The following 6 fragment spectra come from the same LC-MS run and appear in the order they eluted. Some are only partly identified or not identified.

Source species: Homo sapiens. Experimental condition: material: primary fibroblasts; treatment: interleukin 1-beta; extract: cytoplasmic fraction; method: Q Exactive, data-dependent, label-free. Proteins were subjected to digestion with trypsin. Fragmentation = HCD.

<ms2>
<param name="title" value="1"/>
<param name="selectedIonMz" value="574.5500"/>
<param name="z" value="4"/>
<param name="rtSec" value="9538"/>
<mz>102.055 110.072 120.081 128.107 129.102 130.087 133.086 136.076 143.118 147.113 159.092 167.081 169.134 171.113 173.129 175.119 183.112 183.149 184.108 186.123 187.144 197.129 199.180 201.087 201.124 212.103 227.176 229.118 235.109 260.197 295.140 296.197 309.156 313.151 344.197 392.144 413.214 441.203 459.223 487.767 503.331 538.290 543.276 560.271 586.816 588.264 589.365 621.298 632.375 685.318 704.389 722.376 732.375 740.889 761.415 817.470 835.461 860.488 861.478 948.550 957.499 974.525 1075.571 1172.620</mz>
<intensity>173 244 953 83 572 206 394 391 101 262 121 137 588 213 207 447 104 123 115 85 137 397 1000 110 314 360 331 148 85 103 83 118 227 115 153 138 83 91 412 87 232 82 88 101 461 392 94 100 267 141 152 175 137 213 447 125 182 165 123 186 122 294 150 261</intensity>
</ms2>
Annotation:
m/z 175.119: y1
m/z 503.331: y4
m/z 632.375: y5
m/z 761.415: y6
m/z 860.488: y7
m/z 974.525: y8
m/z 487.767: y8^2
m/z 1075.571: y9
m/z 538.290: y9^2
m/z 1172.620: y10
m/z 586.816: y10^2
m/z 227.176: b2
m/z 957.499: y8-17
m/z 732.375: y13-18^2
m/z 199.180: a2
m/z 295.140: internal-PTN-18
m/z 313.151: internal-PTN
m/z 344.197: internal-PVF
m/z 392.144: internal-FDE
m/z 459.223: internal-PVFD
m/z 588.264: internal-PVFDE
m/z 685.318: internal-PVFDEP
m/z 102.055: E immonium
m/z 120.081: F immonium
Leading candidate: ILPVFDEPPN[+0.9840]PTNVEESLKR
Est. probability: 0.45
Could also be: ILPVFDEPPNPTNVEESLKR with an M+1 precursor (0.45)
A deamidated peptide is hard to tell from a heavier isotope of the unmodified one.
Protein: Tropomodulin-3 (TMOD3, Q9NYL9)

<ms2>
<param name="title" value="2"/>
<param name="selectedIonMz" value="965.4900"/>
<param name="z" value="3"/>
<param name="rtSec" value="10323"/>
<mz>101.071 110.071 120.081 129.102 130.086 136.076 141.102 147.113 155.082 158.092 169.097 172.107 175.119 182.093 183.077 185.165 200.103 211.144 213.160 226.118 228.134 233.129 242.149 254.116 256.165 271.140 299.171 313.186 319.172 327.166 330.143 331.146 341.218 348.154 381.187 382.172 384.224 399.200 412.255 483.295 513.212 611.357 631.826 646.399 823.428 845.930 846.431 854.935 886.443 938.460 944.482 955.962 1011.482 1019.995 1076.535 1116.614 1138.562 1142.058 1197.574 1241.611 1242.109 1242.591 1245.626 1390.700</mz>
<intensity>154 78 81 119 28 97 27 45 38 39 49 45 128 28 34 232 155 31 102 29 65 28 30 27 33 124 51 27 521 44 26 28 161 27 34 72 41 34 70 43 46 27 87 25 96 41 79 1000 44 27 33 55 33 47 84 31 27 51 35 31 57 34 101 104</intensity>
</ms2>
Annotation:
m/z 175.119: y1
m/z 319.172: y3
m/z 823.428: y7
m/z 938.460: y8
m/z 631.826: y11^2
m/z 854.935: y15^2
m/z 955.962: y17^2
m/z 1019.995: y18^2
m/z 1076.535: y19^2
m/z 1142.058: y20^2
m/z 1241.611: y22^2
m/z 1390.700: y25^2
m/z 213.160: b2
m/z 341.218: b3
m/z 412.255: b4
m/z 483.295: b5
m/z 611.357: b6
m/z 158.092: y1-17
m/z 1245.626: y11-17
m/z 845.930: y15-18^2
m/z 846.431: y15-17^2
m/z 1011.482: y18-17^2
m/z 1197.574: y21-17^2
m/z 185.165: a2
m/z 141.102: internal-PA-28
m/z 169.097: internal-PA
m/z 172.107: internal-QA-28
m/z 200.103: internal-QA
m/z 228.134: internal-VQ
m/z 242.149: internal-LQ
m/z 271.140: internal-QAA
m/z 299.171: internal-VQA
m/z 330.143: internal-PYS-18
m/z 331.146: internal-AQM
m/z 348.154: internal-PYS
m/z 399.200: internal-QAAQ
m/z 101.071: Q immonium
m/z 136.076: Y immonium
m/z 1242.109: y22^2 M+1
Leading candidate: LVQAAQMLQSDPYSVPARDYLIDGSR with an M+1 precursor
Est. probability: 0.90
Formula: C126H201N35O41S
Protein: Vinculin (VCL, P18206)

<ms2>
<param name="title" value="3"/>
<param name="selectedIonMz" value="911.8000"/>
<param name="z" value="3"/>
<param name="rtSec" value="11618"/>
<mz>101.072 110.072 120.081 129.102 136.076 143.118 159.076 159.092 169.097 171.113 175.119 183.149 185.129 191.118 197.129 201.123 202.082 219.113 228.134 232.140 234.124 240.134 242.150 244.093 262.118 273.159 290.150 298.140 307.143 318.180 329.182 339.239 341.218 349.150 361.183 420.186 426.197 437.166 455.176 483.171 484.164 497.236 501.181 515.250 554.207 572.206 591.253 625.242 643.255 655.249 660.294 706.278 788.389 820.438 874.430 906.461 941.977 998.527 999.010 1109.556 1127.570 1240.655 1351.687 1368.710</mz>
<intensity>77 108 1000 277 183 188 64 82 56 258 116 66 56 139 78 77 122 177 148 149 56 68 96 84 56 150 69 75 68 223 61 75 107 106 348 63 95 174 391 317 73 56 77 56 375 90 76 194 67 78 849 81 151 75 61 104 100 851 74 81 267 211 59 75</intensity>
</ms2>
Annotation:
m/z 175.119: y1
m/z 232.140: y2
m/z 361.183: y3
m/z 660.294: y6
m/z 788.389: y7
m/z 998.527: y9
m/z 1127.570: y10
m/z 1240.655: y11
m/z 1368.710: y12
m/z 820.438: y15^2
m/z 906.461: y17^2
m/z 941.977: y18^2
m/z 171.113: b2
m/z 318.180: b3
m/z 1109.556: y10-18
m/z 1351.687: y12-17
m/z 143.118: a2
m/z 159.076: internal-AS
m/z 185.129: internal-LA
m/z 191.118: internal-AF-28
m/z 201.123: internal-SL
m/z 202.082: internal-SN
m/z 219.113: internal-AF
m/z 234.124: internal-NF-28
m/z 242.150: internal-LQ
m/z 244.093: internal-AGD
m/z 262.118: internal-NF
m/z 290.150: internal-AFA
m/z 329.182: internal-SLQ
m/z 339.239: internal-PLK
m/z 349.150: internal-SNF
m/z 420.186: internal-FASN
m/z 101.072: Q immonium
m/z 120.081: F immonium
Leading candidate: VAFASNFLAGDASLQIEPLKPSDEGR with an M+1 precursor
Est. probability: 0.70
Could also be: VAFASN[+0.9840]FLAGDASLQIEPLKPSDEGR (0.20)
A deamidated peptide is hard to tell from a heavier isotope of the unmodified one.
Protein: CXADR-like membrane protein (CLMP, Q9H6B4)

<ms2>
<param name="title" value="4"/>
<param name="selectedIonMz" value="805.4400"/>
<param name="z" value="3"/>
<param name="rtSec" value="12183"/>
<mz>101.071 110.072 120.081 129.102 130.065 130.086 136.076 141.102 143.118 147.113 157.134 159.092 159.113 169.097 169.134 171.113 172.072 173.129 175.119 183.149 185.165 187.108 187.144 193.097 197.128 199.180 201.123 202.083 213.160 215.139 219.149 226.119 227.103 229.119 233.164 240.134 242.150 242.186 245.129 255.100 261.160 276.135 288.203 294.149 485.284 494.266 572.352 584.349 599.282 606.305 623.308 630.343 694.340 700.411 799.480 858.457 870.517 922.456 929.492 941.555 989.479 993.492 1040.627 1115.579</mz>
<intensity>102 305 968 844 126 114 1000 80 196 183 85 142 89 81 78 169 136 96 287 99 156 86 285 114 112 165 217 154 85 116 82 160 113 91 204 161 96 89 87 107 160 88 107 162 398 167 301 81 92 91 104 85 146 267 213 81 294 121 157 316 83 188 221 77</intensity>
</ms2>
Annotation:
m/z 175.119: y1
m/z 288.203: y2
m/z 572.352: y5
m/z 700.411: y6
m/z 799.480: y7
m/z 870.517: y8
m/z 941.555: y9
m/z 1040.627: y10
m/z 261.160: b2
m/z 989.479: b9
m/z 233.164: a2
m/z 242.150: internal-VAA
m/z 101.071: Q immonium
m/z 120.081: F immonium
Leading candidate: FISNPPSM[+15.9949]VAAGSVVAAVQGLNLR
Est. probability: 0.90
Formula: C106H176N30O32S
Protein: G1/S-specific cyclin-D1 (CCND1, P24385)

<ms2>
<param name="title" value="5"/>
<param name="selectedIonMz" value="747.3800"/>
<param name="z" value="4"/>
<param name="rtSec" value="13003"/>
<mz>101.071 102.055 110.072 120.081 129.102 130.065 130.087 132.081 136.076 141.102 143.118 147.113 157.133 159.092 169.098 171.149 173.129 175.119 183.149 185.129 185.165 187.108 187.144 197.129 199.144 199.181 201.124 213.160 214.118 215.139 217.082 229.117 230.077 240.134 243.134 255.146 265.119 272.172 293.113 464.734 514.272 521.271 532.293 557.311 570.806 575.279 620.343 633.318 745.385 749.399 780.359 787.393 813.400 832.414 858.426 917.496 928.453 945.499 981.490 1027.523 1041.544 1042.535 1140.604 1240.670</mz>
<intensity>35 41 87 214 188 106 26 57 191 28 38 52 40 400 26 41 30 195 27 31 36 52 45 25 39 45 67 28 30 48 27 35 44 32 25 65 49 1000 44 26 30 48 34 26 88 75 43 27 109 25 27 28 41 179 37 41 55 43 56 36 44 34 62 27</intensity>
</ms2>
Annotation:
m/z 175.119: y1
m/z 272.172: y2
m/z 575.279: y5
m/z 745.385: y7
m/z 832.414: y8
m/z 945.499: y9
m/z 229.117: b2
m/z 928.453: b8
m/z 464.734: b8^2
m/z 1041.544: b9
m/z 521.271: b9^2
m/z 1140.604: b10
m/z 570.806: b10^2
m/z 620.343: b11^2
m/z 255.146: y2-17
m/z 201.124: a2
m/z 157.133: internal-AL-28
m/z 171.149: internal-VV-28
m/z 185.129: internal-AL
m/z 185.165: internal-LV-28
m/z 187.144: internal-LT-28
m/z 197.129: internal-LT-18
m/z 199.144: internal-VV
m/z 213.160: internal-LV
m/z 214.118: internal-VN
m/z 215.139: internal-LT
m/z 217.082: internal-DT
m/z 230.077: internal-ND
m/z 102.055: E immonium
m/z 110.072: H immonium
m/z 120.081: F immonium
m/z 159.092: W immonium
Leading candidate: IDKSHEFALVVVNDDTAWLSGLTSDPR with an M+1 precursor
Est. probability: 0.90
Formula: C132H205N35O44
Protein: BRISC and BRCA1-A complex member 1 (BABAM1, Q9NWV8)

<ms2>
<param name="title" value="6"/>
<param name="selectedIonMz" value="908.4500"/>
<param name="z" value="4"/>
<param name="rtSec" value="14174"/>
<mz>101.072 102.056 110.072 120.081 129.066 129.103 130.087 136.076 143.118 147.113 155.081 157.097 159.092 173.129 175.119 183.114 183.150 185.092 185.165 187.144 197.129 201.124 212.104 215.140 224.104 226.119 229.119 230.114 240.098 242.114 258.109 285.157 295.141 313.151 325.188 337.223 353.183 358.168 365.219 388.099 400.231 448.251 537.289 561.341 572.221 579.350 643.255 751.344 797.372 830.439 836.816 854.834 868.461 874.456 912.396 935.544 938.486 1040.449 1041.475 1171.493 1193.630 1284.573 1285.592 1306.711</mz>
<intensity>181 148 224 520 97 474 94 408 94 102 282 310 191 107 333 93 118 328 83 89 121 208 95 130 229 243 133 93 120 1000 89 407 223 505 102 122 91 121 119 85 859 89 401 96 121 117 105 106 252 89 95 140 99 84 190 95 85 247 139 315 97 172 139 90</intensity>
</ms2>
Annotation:
m/z 175.119: y1
m/z 400.231: y3
m/z 537.289: y4
m/z 797.372: y6
m/z 912.396: y7
m/z 1040.449: y8
m/z 1171.493: y9
m/z 1284.573: y10
m/z 185.092: b2
m/z 242.114: b3
m/z 313.151: b4
m/z 874.456: b17^2
m/z 938.486: b18^2
m/z 224.104: b3-18
m/z 295.141: b4-18
m/z 157.097: a2
m/z 285.157: a4
m/z 129.066: internal-GA
m/z 155.081: internal-PG
m/z 187.144: internal-LT-28
m/z 197.129: internal-LT-18
m/z 201.124: internal-EV-28
m/z 212.104: internal-TQ-18
m/z 215.140: internal-LT
m/z 226.119: internal-PQ
m/z 229.119: internal-EV
m/z 230.114: internal-TQ
m/z 240.098: internal-EQ-18
m/z 258.109: internal-EQ
m/z 365.219: internal-PGPL
m/z 579.350: internal-PGPLTL
m/z 101.072: Q immonium
m/z 102.056: E immonium
m/z 110.072: H immonium
Leading candidate: SPGAPGPLTLKEVEELEQLTQQ[+0.9840]LMQDMEHPQR
Est. probability: 0.35
Could also be: SPGAPGPLTLKEVEELEQLTQ[+0.9840]QLMQDMEHPQR (0.35); SPGAPGPLTLKEVEELEQLTQQLMQDMEHPQR with an M+1 precursor (0.10); SPGAPGPLTLKEVEELEQ[+0.9840]LTQQLMQDMEHPQR (0.10)
Protein: Zyxin (ZYX, Q15942)